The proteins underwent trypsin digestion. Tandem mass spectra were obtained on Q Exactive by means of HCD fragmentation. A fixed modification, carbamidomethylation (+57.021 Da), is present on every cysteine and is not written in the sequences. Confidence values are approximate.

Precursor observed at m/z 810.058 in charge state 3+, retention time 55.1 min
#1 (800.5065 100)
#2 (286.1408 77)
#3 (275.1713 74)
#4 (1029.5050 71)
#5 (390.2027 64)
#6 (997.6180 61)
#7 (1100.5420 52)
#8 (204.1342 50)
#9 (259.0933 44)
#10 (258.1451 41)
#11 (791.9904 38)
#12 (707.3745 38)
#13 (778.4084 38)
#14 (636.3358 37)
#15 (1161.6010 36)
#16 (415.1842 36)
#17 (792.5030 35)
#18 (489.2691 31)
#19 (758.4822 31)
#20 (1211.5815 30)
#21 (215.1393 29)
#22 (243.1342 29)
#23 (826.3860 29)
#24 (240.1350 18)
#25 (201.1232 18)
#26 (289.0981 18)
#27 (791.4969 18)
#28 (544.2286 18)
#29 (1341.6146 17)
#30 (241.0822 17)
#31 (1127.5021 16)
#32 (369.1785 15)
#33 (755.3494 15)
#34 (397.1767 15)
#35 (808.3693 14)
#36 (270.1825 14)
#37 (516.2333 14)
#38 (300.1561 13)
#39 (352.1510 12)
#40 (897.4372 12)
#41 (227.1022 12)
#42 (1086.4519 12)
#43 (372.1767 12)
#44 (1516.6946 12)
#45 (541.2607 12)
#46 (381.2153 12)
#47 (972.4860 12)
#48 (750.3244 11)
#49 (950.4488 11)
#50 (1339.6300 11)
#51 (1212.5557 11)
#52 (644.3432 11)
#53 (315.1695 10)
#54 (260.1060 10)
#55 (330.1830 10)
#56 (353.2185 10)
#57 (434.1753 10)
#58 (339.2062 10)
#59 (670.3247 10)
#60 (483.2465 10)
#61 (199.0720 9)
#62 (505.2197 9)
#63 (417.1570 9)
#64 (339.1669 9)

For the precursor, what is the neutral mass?
By the relation M = (m/z − 1.00728) × 3, M is 2427.152 Da.

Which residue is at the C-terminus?
K = lysine.

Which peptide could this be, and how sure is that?
DGLEEIGVVCQQAGGHAAFVDAGK (confidence 0.99)

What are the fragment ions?
204.13 is y2 +GK | 275.17 is y3 +A | 390.20 is y4 +D | 489.27 is y5 +V | 636.34 is y6 +F | 707.37 is y7 +A | 778.41 is y8 +A | 972.49 is y10 +GH | 1029.51 is y11 +G | 1100.54 is y12 +A | 1516.69 is y15 +CQQ | 286.14 is b3 +DGL | 415.18 is b4 +E | 544.23 is b5 +E | 1211.58 is y13-NH3 | 1339.63 is y14-NH3 | 670.32 is y14-NH3^2 | 750.32 is y15-NH3^2 | 397.18 is b4-H2O | 258.15 is a3 | 516.23 is a5 | 215.14 is internal-LE-CO | 241.08 is internal-EE-H2O | 243.13 is internal-LE | 259.09 is internal-EE | 260.11 is internal-VC | 270.18 is internal-IGV | 289.10 is internal-CQ | 300.16 is internal-GLE | 372.18 is internal-LEE | 417.16 is internal-CQQ

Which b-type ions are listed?
b3, b4 and b5.